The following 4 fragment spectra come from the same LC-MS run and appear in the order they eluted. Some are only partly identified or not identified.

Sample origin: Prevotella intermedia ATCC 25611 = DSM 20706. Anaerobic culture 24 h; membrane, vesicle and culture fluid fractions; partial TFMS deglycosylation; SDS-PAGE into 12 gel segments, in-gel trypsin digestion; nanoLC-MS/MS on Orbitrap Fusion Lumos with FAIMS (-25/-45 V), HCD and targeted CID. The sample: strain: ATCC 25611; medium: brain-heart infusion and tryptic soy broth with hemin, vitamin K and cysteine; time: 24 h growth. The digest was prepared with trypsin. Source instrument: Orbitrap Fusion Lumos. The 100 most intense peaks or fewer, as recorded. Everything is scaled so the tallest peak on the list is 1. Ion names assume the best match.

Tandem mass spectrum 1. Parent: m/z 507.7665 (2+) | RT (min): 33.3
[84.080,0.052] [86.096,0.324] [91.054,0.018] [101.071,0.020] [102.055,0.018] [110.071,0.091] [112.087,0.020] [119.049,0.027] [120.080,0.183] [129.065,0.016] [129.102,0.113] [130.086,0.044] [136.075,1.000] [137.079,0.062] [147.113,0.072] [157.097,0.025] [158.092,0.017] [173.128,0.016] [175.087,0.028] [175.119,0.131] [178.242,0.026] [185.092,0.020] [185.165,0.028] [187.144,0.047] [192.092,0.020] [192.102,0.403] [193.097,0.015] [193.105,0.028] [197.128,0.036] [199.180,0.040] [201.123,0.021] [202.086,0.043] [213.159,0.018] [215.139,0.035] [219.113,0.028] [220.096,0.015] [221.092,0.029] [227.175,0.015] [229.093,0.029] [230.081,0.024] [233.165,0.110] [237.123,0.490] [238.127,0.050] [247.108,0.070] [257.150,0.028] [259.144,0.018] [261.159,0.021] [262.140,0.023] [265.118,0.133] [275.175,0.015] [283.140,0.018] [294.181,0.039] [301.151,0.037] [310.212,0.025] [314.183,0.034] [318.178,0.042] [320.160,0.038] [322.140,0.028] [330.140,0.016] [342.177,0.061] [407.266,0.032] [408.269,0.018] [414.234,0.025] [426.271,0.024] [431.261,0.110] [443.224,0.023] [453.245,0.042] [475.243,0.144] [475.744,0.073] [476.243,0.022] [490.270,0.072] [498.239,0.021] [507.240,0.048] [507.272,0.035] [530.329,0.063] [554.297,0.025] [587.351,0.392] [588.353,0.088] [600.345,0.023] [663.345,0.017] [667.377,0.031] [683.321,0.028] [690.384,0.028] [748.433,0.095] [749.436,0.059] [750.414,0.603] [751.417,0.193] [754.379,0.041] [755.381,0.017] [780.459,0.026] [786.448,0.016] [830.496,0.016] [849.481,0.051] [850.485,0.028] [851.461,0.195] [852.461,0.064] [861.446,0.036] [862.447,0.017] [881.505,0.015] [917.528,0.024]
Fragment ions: 175.119 y1; 318.178 y2; 431.261 y3; 530.329 y4; 587.351 y5; 294.181 y5(2+); 750.414 y6; 851.461 y7; 265.118 b2; 158.092 y1-NH3; 301.151 y2-NH3; 414.234 y3-NH3; 247.108 b2-H2O; 237.123 a2; 129.102 int(GV-CO); 157.097 int(GV); 185.165 int(VL-CO); 193.097 int(YG-CO); 213.159 int(VL); 221.092 int(YG); 257.150 int(LE[Methyl]); 320.160 int(YGV); 322.140 int(TYG); 86.096 imm. L/I; 112.087 imm. R-NH3; 136.075 imm. Y; 137.079 imm. Y iso1; 238.127 a2 iso1; 588.353 y5 iso1; 751.417 y6 iso1; 852.461 y7 iso1
Rank 1: YTYGVLE[Methyl]R 0.90
Explained intensity: 61%; Backbone bonds with an ion: 7 of 7; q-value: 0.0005; Protein's organism: Prevotella intermedia

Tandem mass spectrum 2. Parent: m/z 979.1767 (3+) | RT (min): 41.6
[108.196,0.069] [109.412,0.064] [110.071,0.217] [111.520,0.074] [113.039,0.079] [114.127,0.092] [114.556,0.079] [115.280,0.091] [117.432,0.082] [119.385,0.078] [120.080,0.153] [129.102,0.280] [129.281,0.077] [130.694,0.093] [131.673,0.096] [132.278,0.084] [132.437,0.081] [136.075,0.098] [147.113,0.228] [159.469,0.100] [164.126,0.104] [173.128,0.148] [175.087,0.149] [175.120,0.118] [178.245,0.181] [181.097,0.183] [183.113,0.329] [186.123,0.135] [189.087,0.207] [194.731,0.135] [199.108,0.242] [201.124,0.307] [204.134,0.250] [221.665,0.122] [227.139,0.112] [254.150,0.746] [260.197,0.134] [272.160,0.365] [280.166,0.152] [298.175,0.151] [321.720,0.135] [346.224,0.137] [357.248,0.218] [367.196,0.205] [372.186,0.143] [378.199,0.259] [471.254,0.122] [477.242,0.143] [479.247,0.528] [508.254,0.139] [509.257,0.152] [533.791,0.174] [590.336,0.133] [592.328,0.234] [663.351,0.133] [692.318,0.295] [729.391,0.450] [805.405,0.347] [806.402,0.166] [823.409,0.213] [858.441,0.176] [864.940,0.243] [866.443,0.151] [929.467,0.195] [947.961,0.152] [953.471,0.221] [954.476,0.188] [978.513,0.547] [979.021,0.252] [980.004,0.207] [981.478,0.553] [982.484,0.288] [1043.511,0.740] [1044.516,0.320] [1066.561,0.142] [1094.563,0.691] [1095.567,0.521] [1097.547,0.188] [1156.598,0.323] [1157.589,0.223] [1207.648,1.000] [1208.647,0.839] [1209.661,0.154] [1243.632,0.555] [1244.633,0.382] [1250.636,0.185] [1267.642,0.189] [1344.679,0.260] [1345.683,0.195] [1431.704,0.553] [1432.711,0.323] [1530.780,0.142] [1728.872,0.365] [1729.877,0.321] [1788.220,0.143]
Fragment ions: 147.113 y1; 204.134 y2; 378.199 y4; 479.247 y5; 592.328 y6; 729.391 y7; 929.467 y9; 1043.511 y10; 1156.598 y11; 1243.632 y12; 1344.679 y13; 1431.704 y14; 1530.780 y15; 1728.872 y17; 864.940 y17(2+); 201.124 b2; 272.160 b3; 981.478 b8; 1094.563 b9; 1207.648 b10; 129.102 y1-H2O; 186.123 y2-H2O; 1267.642 y23-NH3(2+); 183.113 b2-H2O; 254.150 b3-H2O; 173.128 a2; 1066.561 a9; 181.097 int(PT-H2O); 189.087 int(ST); 199.108 int(PT); 280.166 int(PTV-H2O); 298.175 int(PTV); 508.254 int(EQHI); 110.071 imm. H; 982.484 b8 iso1; 1044.516 y10 iso1; 1095.567 b9 iso1; 1208.647 b10 iso1; 1244.633 y12 iso1; 1345.683 y13 iso1; 1432.711 y14 iso1; 1729.877 y17 iso1
Rank 1: LSALW[Oxidation]EQHILPTVSTSLNAEHLTSSGK 0.60; LSALWEQH[Oxidation]ILPTVSTSLNAEHLTSSGK 0.10

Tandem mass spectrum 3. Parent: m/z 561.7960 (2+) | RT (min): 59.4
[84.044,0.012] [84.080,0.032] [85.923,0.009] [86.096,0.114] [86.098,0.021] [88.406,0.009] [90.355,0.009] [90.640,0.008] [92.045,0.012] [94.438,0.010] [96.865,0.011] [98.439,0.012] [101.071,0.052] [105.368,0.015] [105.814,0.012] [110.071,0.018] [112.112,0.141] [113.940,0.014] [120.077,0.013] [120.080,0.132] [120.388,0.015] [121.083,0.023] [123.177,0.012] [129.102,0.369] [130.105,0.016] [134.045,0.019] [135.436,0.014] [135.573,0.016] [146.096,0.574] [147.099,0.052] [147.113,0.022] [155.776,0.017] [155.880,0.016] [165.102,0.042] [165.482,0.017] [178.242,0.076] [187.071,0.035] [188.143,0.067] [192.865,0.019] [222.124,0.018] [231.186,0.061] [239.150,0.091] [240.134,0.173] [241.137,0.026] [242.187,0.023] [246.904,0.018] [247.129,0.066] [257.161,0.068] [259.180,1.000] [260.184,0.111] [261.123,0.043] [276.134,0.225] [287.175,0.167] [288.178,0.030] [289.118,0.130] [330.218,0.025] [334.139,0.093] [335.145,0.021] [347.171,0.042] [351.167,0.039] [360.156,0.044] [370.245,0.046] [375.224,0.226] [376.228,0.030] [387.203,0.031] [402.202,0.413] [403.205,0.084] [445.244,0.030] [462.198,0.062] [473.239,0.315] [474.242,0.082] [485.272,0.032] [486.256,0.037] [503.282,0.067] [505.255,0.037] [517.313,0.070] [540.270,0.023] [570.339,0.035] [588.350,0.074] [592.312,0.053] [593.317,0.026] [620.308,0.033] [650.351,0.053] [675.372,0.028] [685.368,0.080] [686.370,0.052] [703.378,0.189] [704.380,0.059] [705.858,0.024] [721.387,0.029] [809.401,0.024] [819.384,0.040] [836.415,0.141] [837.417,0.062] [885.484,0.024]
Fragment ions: 134.045 y1; 247.129 y2; 375.224 y3; 503.282 y4; 650.351 y5; 721.387 y6; 836.415 y7; 287.175 b2; 402.202 b3; 473.239 b4; 620.308 b5; 485.272 y4-H2O; 486.256 y4-NH3; 703.378 y6-H2O; 819.384 y7-NH3; 112.112 a1; 259.180 a2; 445.244 a4; 592.312 a5; 187.071 int(DA); 242.187 int(KL); 257.161 int(QK); 276.134 int(FQ); 334.139 int(FDA); 347.171 int(AFQ); 370.245 int(QKL); 462.198 int(DAFQ); 517.313 int(FQKL); 84.044 imm. Q-NH3; 84.080 imm. K-NH3; 86.096 imm. L/I; 101.071 imm. Q; 120.080 imm. F; 121.083 imm. F iso1; 260.184 a2 iso1; 288.178 b2 iso1; 335.145 int(FDA) iso1; 376.228 y3 iso1; 403.205 b3 iso1; 474.242 b4 iso1; 593.317 a5 iso1; 704.380 y6-H2O iso1; 837.417 y7 iso1
Rank 1: [Delta:H(2)C(2)]-IFDAFQKLD 0.90
Explained intensity: 64%; Backbone bonds with an ion: 7 of 8; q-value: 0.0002

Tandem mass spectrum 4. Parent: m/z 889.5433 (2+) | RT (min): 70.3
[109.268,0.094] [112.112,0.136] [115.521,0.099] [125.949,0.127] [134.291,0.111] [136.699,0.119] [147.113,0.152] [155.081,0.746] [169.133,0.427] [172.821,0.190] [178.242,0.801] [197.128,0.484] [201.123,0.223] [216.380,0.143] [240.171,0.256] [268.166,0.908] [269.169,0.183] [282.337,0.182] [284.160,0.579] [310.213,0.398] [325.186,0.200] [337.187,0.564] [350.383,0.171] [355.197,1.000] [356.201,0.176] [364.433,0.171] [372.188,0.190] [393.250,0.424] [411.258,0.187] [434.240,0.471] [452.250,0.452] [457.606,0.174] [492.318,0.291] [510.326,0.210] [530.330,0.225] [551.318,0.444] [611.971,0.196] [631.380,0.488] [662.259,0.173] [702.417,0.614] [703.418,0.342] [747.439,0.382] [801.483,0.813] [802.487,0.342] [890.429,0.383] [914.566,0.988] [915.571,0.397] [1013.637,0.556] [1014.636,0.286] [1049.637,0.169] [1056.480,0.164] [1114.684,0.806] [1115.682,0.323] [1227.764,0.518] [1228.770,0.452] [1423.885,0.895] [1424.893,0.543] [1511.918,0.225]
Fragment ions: 147.113 y1; 530.330 y5; 631.380 y6; 702.417 y7; 801.483 y8; 914.566 y9; 1013.637 y10; 1114.684 y11; 1227.764 y12; 1423.885 y14; 155.081 b2; 268.166 b3; 355.197 b4; 452.250 b5; 551.318 b6; 337.187 b4-H2O; 434.240 b5-H2O; 747.439 b8-H2O; 240.171 a3; 169.133 int(PV-CO); 197.128 int(PV); 201.123 int(IS); 284.160 int(SPV); 310.213 int(PVL); 372.188 int(ATAQ); 411.258 int(PVLT); 510.326 int(PVLTV); 269.169 b3 iso1; 356.201 b4 iso1; 703.418 y7 iso1; 802.487 y8 iso1; 915.571 y9 iso1; 1014.636 y10 iso1; 1115.682 y11 iso1; 1228.770 y12 iso1; 1424.893 y14 iso1
Rank 1: [Delta:H(2)C(2)]-AGISPVLTVLVATAQALK 0.90
Explained intensity: 78%; Backbone bonds with an ion: 13 of 17; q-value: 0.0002; Protein's organism: Prevotella intermedia